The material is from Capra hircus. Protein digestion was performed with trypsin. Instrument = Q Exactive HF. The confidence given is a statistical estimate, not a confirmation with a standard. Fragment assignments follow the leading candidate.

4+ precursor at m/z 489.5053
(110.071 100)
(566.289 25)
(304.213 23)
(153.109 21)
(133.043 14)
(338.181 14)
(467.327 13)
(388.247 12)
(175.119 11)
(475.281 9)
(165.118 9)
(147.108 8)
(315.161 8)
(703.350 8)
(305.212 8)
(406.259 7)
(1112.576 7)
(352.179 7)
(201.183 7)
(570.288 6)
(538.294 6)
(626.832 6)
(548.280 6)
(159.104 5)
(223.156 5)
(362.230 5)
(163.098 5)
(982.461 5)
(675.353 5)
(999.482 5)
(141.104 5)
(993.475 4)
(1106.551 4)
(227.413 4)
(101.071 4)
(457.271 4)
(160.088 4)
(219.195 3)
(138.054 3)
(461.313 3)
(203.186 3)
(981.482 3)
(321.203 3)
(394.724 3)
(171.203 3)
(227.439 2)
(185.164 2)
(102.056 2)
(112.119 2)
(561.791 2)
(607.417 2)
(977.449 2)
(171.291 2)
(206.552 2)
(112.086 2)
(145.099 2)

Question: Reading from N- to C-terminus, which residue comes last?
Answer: Arginine, symbol R.

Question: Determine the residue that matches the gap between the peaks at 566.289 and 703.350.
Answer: They sit 137.061 apart, and that matches histidine (H) (residue mass 137.059).

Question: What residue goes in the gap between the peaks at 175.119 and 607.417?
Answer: The difference is 432.298, which corresponds to lysine (K) with an iTRAQ 8-plex tag, residue mass 432.300.

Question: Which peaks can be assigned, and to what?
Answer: 175.12 -> y1 | 607.42 -> y2 | 304.21 -> y2 2+ | 570.29 -> y6 2+ | 626.83 -> y7 2+ | 406.26 -> b1 | 566.29 -> b2 | 703.35 -> b3 | 352.18 -> b3 2+ | 548.28 -> b2-H2O | 538.29 -> a2 | 675.35 -> a3 | 101.07 -> imm(Q) | 102.06 -> imm(E) | 110.07 -> imm(H) | 112.09 -> imm(R-NH3) | 133.04 -> imm(C(cam)) | 305.21 -> tag ion

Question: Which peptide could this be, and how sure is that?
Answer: [+304.2054]-TC[+57.0215]HIQEC[+57.0215]DK[+304.2054]R (prob. 99%)

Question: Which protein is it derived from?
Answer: Thrombospondin-1 (THBS1, A0A452F1G2), residues 470 to 479.

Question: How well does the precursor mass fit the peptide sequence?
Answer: The m/z should be 489.5066 in theory, so the error is -2.7 ppm.

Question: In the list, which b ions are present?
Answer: b1, b2 and b3.